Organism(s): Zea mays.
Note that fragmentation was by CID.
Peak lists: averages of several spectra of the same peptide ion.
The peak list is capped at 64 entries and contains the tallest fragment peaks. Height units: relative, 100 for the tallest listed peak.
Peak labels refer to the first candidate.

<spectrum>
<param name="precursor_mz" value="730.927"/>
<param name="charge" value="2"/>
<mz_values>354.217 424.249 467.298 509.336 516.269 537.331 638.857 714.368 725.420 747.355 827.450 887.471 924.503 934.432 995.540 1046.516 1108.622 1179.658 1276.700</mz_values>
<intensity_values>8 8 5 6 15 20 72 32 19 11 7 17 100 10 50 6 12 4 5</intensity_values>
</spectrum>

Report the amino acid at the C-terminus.
Lysine (K).

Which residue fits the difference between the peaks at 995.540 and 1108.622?
Subtraction gives 113.082, which matches the residue mass of leucine or isoleucine (L/I) (113.084).

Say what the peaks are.
y5 516.27
y7 714.37
y8 827.45
y9 924.50
y10 995.54
y11 1108.62
y12 1179.66
y13 1276.70
y13^2+ 638.86
b6 537.33
a6 509.34

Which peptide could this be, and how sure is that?
ALPAIAPLPTPTGNK
Match probability: 99%